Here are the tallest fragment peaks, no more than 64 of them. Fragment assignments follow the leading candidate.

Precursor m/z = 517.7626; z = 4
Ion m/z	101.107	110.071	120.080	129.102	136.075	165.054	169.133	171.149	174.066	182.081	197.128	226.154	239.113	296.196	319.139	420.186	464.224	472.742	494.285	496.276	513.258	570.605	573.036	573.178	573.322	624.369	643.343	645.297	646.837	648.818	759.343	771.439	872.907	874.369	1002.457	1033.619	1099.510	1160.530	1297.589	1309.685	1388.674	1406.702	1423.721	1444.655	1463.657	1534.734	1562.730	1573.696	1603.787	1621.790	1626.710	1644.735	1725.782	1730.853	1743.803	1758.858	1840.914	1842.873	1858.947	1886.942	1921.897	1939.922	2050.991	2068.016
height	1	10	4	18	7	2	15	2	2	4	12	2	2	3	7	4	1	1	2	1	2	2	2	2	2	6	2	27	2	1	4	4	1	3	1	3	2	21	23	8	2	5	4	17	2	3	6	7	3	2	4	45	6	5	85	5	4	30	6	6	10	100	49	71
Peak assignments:
182.081  y1
319.139  y2
420.186  y3
645.297  y5
759.343  y6
874.369  y7
1002.457  y8
1160.530  y10
1297.589  y11
1444.655  y12
1573.696  y13
1644.735  y14
1743.803  y15
1842.873  y16
1939.922  y17
226.154  b2
624.369  b6
771.439  b7
1309.685  b12
1423.721  b13
1886.942  b17
1626.710  y14-H2O
1725.782  y15-H2O
1921.897  y17-H2O
646.837  b12-NH3²⁺
1406.702  b13-NH3
101.107  a1
1858.947  a17
513.258  precursor-H2O⁴⁺
2068.016  precursor
169.133  internal PV-CO
197.128  internal PV
239.113  internal TH
296.196  internal PVV
464.224  internal PQTH
496.276  internal PVVAE
643.343  internal PVVAEF
110.071  H immonium
120.080  F immonium
136.075  Y immonium
Possible identities:
* KPVVAEFHGTKDNPQTHY (confidence 99%)
Molecular formula: C93H138N26O28
Theoretical neutral mass: 2067.0174 Da
Precursor mass error: +1.9 ppm
Explained intensity: 82%
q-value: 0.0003
Order not fixed by the main ion series: G9-T10, P14-Q15

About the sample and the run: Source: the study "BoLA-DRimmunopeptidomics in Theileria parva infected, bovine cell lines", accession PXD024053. Taxon: Bos taurus. Sample preparation did not include digestion with a protease.